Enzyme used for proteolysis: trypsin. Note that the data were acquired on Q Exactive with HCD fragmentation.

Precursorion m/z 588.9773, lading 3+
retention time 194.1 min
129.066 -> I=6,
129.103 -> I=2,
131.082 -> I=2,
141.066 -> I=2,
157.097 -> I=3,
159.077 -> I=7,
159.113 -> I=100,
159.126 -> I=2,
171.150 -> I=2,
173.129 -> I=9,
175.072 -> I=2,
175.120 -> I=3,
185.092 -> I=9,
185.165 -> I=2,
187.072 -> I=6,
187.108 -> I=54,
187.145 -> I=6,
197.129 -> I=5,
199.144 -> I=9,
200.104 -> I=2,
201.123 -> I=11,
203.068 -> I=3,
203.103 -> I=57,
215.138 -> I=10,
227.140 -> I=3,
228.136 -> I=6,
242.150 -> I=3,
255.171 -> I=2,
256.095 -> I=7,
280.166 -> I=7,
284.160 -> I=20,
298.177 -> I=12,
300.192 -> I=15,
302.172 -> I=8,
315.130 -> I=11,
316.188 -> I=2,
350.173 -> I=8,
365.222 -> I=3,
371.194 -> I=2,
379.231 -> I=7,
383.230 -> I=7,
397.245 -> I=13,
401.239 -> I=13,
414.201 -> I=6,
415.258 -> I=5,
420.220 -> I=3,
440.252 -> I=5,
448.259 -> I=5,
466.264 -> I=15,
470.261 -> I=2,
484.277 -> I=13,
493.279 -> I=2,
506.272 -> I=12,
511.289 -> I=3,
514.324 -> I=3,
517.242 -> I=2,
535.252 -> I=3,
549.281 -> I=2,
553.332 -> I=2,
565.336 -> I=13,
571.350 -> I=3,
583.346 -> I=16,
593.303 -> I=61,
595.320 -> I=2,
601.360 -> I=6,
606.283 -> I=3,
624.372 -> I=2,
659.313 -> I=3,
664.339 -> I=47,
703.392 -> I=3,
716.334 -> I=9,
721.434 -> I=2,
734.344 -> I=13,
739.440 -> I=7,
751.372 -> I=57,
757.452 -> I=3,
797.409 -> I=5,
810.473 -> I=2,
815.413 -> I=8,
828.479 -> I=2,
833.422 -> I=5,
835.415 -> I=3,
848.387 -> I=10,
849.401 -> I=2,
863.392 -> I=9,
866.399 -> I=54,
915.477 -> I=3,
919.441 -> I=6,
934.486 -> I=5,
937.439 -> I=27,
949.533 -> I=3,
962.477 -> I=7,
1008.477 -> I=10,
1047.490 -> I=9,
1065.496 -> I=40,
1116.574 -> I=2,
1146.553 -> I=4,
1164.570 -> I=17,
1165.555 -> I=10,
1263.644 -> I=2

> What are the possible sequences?
SVITTVVGAADSASRFPS (confidence 0.99)

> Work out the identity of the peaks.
[(129.066, "GA internal"), (129.103, "VG-CO internal"), (131.082, "SA-CO internal"), (141.066, "SA-H2O internal"), (157.097, "VG internal"), (159.077, "SA internal"), (159.113, "a(2)"), (171.150, "VV-CO internal"), (173.129, "TV-CO internal"), (175.072, "DS-CO internal"), (185.092, "y(2)-H2O"), (187.072, "AD internal"), (187.108, "b(2)"), (187.145, "IT-CO internal"), (197.129, "IT-H2O internal"), (199.144, "VV internal"), (200.104, "GAA internal"), (201.123, "TV internal"), (203.068, "DS internal"), (203.103, "y(2)"), (215.138, "IT internal"), (228.136, "VGA internal"), (284.160, "TTV-H2O internal"), (298.177, "ITT-H2O internal"), (300.192, "b(3)"), (302.172, "TTV internal"), (315.130, "GAAD internal"), (316.188, "ITT internal"), (350.173, "y(3)"), (383.230, "b(4)-H2O"), (401.239, "b(4)"), (415.258, "VITT internal"), (484.277, "b(5)-H2O"), (506.272, "y(4)"), (583.346, "b(6)-H2O"), (593.303, "y(5)"), (601.360, "b(6)"), (664.339, "y(6)"), (734.344, "y(7)-NH3"), (739.440, "b(8)-H2O"), (751.372, "y(7)"), (757.452, "b(8)"), (810.473, "b(9)-H2O"), (828.479, "b(9)"), (848.387, "y(8)-H2O"), (866.399, "y(8)"), (937.439, "y(9)"), (1008.477, "y(10)"), (1047.490, "y(11)-H2O"), (1065.496, "y(11)"), (1146.553, "y(12)-H2O"), (1164.570, "y(12)"), (1263.644, "y(13)")]

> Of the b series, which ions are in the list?
b2, b3, b4, b6, b8 and b9.

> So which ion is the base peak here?
The ion a(2) gives the peak at m/z 159.113; it corresponds to the first 2 residues (SV), charge 1+, minus CO.